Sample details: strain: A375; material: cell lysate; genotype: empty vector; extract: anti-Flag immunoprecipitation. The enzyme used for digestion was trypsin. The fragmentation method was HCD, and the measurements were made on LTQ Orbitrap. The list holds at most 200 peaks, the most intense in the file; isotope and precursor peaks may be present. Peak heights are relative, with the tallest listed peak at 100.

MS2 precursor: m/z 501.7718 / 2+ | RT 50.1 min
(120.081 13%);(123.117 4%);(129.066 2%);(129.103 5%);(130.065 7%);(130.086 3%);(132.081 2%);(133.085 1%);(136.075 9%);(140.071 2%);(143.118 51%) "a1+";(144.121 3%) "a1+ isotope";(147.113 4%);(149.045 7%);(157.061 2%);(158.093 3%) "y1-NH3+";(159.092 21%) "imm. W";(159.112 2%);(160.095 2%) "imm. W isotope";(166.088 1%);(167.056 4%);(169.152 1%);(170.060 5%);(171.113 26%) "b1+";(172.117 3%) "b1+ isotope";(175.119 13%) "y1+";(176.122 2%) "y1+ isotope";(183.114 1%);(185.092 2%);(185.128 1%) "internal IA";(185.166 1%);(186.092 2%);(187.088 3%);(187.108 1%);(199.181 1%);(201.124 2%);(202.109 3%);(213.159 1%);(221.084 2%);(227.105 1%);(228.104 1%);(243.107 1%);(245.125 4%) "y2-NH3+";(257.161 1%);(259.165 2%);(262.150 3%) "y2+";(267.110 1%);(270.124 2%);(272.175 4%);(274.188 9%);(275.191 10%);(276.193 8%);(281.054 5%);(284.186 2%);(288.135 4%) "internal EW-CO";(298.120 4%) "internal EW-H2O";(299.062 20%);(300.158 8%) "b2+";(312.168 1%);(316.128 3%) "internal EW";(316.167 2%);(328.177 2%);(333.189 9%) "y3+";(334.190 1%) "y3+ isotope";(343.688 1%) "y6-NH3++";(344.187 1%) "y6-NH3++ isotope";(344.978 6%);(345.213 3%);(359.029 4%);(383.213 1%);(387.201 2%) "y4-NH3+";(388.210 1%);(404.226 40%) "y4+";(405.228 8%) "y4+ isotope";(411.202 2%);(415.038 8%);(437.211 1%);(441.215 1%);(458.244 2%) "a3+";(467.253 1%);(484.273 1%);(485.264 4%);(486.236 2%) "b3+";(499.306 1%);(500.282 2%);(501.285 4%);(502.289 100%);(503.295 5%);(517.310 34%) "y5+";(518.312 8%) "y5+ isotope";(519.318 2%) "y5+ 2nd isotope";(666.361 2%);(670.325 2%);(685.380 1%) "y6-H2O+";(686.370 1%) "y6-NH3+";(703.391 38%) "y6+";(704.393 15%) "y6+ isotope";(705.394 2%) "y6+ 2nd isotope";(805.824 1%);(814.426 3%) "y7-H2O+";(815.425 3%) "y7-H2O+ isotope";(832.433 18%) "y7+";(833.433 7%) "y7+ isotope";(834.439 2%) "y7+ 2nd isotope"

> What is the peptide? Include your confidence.
* (cam)-LEWIAASR (85%)
* none of these (15%)

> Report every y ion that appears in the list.
y1, y2, y3, y4, y5, y6 and y7.

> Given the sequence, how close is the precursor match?
Theoretical m/z = 501.7720, thus error = -0.4 ppm.

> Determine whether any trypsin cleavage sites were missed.
Missed cleavages: none.

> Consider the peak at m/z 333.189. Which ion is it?
The ion at m/z 333.189 is y3+, corresponding to the last 3 residues (ASR), charge 1+.